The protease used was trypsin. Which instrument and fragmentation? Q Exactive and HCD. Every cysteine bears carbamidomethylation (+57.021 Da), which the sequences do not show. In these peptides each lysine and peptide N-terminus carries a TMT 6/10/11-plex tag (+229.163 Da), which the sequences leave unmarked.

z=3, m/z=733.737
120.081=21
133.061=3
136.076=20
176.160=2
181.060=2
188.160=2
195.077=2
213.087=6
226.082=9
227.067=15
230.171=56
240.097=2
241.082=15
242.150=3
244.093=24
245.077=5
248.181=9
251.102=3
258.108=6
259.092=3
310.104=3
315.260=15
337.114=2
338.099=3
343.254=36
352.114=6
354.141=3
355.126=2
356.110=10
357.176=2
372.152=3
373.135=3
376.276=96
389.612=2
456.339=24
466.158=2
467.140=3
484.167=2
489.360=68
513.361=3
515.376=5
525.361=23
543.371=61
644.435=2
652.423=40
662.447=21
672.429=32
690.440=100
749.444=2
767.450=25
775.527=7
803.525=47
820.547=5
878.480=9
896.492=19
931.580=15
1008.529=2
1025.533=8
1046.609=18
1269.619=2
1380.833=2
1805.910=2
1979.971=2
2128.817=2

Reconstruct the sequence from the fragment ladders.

Precursor at m/z 733.737 and 3+, hence neutral mass 2198.189 Da.

In the y series, reading runs from the C-terminus and begins at water plus a proton (19.018):
y1 376.276: +357.258 = K(+229.16)
y2 489.360: +113.084 = L/I
y3 652.423: +163.063 = Y
y4 767.450: +115.027 = D
y5 896.492: +129.042 = E
y6 1025.533: +129.041 = E
From: last y ion; to: whole peptide (MH+); difference: 1173.66 = an unassigned stretch

b ladder (N-terminus first), start = proton (1.007):
b1 343.254: +342.247 = L/I with the terminal +229.16
b2 456.339: +113.085 = L/I
b3 543.371: +87.032 = S
b4 690.440: +147.069 = F
b5 803.525: +113.085 = L/I
b6 931.580: +128.055 = Q
b7 1046.609: +115.029 = D

b 1046.609 plus y 1025.533 differs from the neutral mass plus two protons by 128.06 = Q

This spectrum was matched to ILSFIQDQEEDYLK, which has a computed mass of 2198.188 Da. The mass differences alone cannot distinguish L from I.

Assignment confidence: 0.99
Annotated peaks: 120.081 imm. F, 136.076 imm. Y, 227.067 int ED-H2O, 230.171 whole tag, 240.097 int QE-H2O, 241.082 int EE-H2O, 242.150 int IQ, 244.093 int QD, 245.077 int ED, 258.108 int QE, 259.092 int EE, 315.260 a1, 343.254 b1, 355.126 int DQE-H2O, 357.176 int IQD, 372.152 int QDQ, 373.135 int DQE, 376.276 y1, 456.339 b2, 489.360 y2, 515.376 a3, 525.361 b3-H2O, 543.371 b3, 652.423 y3, 662.447 a4, 672.429 b4-H2O, 690.440 b4, 749.444 y4-H2O, 767.450 y4, 775.527 a5, 803.525 b5, 878.480 y5-H2O, 896.492 y5, 931.580 b6, 1025.533 y6, 1046.609 b7, 1805.910 b13-H2O